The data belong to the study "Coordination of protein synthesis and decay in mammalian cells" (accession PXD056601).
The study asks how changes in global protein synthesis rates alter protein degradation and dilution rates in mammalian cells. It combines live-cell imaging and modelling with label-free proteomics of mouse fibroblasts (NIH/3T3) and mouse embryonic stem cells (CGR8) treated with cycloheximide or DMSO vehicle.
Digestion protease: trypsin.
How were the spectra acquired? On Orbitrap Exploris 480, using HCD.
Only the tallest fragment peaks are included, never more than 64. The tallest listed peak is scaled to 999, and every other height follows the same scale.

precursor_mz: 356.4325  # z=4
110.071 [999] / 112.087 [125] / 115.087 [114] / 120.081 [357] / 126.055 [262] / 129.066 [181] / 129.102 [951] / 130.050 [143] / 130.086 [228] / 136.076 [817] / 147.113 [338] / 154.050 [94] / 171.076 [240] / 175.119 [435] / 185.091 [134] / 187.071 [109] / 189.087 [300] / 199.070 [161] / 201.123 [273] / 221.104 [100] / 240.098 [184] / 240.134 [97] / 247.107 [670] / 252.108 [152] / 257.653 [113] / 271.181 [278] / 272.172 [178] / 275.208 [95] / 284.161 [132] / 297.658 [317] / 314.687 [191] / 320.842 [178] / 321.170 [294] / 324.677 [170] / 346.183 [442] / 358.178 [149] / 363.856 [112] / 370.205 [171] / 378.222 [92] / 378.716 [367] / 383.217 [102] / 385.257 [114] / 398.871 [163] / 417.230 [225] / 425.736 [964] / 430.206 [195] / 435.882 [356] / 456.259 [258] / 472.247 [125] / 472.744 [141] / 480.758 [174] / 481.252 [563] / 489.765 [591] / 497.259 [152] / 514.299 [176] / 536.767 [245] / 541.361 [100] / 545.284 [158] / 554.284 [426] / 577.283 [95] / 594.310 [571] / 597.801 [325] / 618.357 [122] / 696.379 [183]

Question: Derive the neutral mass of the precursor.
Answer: It is 1421.701 Da, since (m/z − 1.00728) × 4 gives that value.

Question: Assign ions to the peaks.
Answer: {"Imm-H": 110.071, "Imm-R-NH3": 112.087, "y1": 175.119, "a2": 201.123, "y4++": 271.181, "y2": 272.172, "y7+++": 284.161, "y3": 385.257, "y10+++": 398.871, "y7++": 425.736, "y8-H2O++": 480.758, "y8-NH3++": 481.252, "y8++": 489.765, "y4": 541.361, "y9-H2O++": 545.284, "y9++": 554.284, "y10++": 597.801, "y6-NH3": 696.379}

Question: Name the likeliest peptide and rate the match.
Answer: {"VESEQHGDRLPR": "99%"}

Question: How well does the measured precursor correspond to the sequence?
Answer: The theoretical m/z is 356.4326, which gives an error of -0.2 ppm.

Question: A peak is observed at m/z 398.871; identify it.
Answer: That peak, m/z 398.871, is y10+++: the last 10 residues (SEQHGDRLPR), charge 3+.